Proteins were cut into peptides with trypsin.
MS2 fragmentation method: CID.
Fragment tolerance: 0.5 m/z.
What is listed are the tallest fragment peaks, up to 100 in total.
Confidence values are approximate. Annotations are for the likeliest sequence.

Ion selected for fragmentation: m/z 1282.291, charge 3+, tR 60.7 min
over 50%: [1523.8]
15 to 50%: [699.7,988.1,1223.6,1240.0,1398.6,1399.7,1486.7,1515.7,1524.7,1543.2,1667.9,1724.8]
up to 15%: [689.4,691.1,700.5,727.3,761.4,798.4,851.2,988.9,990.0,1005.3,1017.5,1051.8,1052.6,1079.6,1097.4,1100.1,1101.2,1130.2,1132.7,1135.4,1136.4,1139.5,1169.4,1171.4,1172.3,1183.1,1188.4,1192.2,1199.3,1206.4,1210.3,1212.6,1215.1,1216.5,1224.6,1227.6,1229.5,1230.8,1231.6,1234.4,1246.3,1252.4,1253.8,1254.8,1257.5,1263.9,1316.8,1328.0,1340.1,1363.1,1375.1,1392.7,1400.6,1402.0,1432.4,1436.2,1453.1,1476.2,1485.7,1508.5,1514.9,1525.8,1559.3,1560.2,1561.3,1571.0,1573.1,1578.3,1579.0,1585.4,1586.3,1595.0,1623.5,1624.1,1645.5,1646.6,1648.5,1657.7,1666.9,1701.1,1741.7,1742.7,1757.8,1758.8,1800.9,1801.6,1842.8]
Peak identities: 689.4 [y7] | 1398.6 [y15] | 1485.7 [y16 +S] | 1645.5 [y17 +C[+57.0215]] | 1316.8 [y27++] | 1523.8 [y31++] | 1559.3 [y32++ +A] | 1595.0 [y33++ +A] | 1623.5 [y34++ +G] | 1666.9 [y35++ +S] | 1183.1 [y37+++ +VD] | 727.3 [b8] | 798.4 [b9 +A] | 1097.4 [b12 +PSD] | 1212.6 [b13 +D] | 1842.8 [b20] | 1100.1 [b23++ +NEL] | 1223.6 [b25++ +C[+57.0215]S] | 1392.7 [b29++] | 1436.2 [b30++ +S] | 1543.2 [b32++ +NV] | 1578.3 [b33++ +A] | 1757.8 [b37++] | 1079.6 [b12-H2O] | 1340.1 [b28-H2O++] | 699.7 [b15++ or y15++] | 1657.7 [b35++ or y35-H2O++] | 1724.8 [y36++ or b19-NH3] | 1399.7 [y15 M+1] | 1646.6 [y17 M+1]
Top hit: LLAVDSGAAPSDDKGSSAVTNELC[+57.0215]SPPGSSNVAGTSLSPK selected as M+1
Posterior probability: 0.85
Alternatives: LLAVDSGAAPSDDKGSSAVTNELC[+57.0215]SPPGSSN[+0.9840]VAGTSLSPK 0.05
Calculated monoisotopic mass: 3842.8480 Da | Share of listed intensity explained: 43% | Bond coverage: 17 of 39 | Measured neutral mass: 3843.851 Da (M+1 peak) | Stretches of unproven order: L1-A3, V4-D5, P10-D12, K14-T20, N21-L23, P26-S29, N31-V32, G34-L37, S38-K40